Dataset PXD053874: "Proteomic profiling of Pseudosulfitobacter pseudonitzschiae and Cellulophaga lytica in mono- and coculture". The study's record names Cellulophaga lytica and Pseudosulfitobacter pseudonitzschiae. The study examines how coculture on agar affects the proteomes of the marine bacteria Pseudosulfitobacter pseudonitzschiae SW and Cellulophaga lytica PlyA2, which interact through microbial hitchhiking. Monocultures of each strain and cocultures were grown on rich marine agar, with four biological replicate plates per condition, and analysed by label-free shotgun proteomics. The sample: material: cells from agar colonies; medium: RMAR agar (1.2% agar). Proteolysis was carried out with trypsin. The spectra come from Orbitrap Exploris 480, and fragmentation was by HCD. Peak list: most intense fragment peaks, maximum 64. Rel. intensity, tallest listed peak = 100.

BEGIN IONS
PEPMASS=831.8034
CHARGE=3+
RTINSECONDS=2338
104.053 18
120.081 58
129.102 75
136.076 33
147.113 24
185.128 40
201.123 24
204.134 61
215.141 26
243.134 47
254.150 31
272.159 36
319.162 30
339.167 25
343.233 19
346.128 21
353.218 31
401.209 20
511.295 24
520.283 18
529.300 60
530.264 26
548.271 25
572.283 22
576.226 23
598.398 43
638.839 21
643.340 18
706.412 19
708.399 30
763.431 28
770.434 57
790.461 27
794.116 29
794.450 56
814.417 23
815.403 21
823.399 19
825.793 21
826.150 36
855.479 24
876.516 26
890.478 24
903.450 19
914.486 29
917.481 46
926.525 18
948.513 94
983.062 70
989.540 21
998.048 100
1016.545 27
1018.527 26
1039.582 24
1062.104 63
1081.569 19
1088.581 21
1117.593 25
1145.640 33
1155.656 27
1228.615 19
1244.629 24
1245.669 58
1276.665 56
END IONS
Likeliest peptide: IASVKVGEGIVGRVVDTLGNPIDGK (high, 90%)
PTMs: none
Molecular formula: C109H189N31O35
Error: -3.2 ppm
Cleavages seen: 14 of 24
From protein: ATP synthase subunit alpha (atpA, F0RHV5)
Residues: 95-119
Peak identities: y20++ = 998.048 | y19++ = 948.513 | y1-H2O+ = 129.102 | b20++ = 983.062 | y21++ = 1062.104 | y2+ = 204.134 | y5+ = 529.300 | y15++ = 770.434 | y24+++ iso1 = 794.450 | b6+ = 598.398 | b2+ = 185.128 | b3+ = 272.159 | b23++ = 1145.640 | b4-H2O+ = 353.218 | b3-H2O+ = 254.150 | y3+ = 319.162 | y9+ = 914.486 | y24+++ = 794.116 | b16++ = 790.461 | TL internal = 215.141 | y1+ = 147.113 | y5-H2O+ = 511.295 | y17++ = 855.479 | y20-NH3++ = 989.540 | prec-H2O+++ = 825.793 | y6+ = 643.340